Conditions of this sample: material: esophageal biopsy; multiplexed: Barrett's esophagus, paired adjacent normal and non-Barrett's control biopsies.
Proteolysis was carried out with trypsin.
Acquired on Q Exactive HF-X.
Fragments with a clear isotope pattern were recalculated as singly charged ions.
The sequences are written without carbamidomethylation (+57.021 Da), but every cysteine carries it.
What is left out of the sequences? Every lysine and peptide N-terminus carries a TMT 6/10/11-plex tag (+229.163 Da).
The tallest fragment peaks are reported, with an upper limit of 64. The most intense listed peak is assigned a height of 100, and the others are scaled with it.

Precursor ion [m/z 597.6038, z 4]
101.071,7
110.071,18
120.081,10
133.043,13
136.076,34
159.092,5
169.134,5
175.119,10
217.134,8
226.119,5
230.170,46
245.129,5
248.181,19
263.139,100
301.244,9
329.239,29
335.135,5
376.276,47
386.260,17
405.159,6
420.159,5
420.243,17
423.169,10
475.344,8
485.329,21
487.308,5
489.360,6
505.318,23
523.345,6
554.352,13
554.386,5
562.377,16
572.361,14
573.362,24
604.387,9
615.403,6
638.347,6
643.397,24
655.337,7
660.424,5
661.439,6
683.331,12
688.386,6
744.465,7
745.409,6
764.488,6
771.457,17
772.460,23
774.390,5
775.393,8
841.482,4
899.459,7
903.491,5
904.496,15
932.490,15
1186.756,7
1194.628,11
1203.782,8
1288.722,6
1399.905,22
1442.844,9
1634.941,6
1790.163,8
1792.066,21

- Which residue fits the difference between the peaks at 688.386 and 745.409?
  Here the gap is 57.023, a match for glycine (G) with its residue mass of 57.021.

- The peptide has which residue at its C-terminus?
  Lysine, K.

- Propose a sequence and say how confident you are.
  VPFN[Deamidated]GQDPVKGQVSVK, firm

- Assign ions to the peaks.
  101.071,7 imm Q
110.071,18 none
120.081,10 imm F
133.043,13 none
136.076,34 none
159.092,5 none
169.134,5 none
175.119,10 none
217.134,8 none
226.119,5 none
230.170,46 whole tag
245.129,5 none
248.181,19 none
263.139,100 none
301.244,9 a1
329.239,29 b1
335.135,5 none
376.276,47 y1
386.260,17 none
405.159,6 none
420.159,5 none
420.243,17 none
423.169,10 none
475.344,8 y2
485.329,21 none
487.308,5 none
489.360,6 none
505.318,23 none
523.345,6 none
554.352,13 none
554.386,5 internal PVK
562.377,16 y3
572.361,14 none
573.362,24 b3
604.387,9 none
615.403,6 none
638.347,6 none
643.397,24 none
655.337,7 none
660.424,5 none
661.439,6 y4
683.331,12 none
688.386,6 b4
744.465,7 none
745.409,6 b5
764.488,6 none
771.457,17 none
772.460,23 none
774.390,5 none
775.393,8 none
841.482,4 none
899.459,7 none
903.491,5 none
904.496,15 none
932.490,15 none
1186.756,7 y7-NH3
1194.628,11 none
1203.782,8 y7
1288.722,6 none
1399.905,22 y9
1442.844,9 none
1634.941,6 none
1790.163,8 none
1792.066,21 none

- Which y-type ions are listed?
  y1, y2, y3, y4, y7 and y9.

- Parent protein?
  Elafin (PI3, P19957), residues 39 to 54.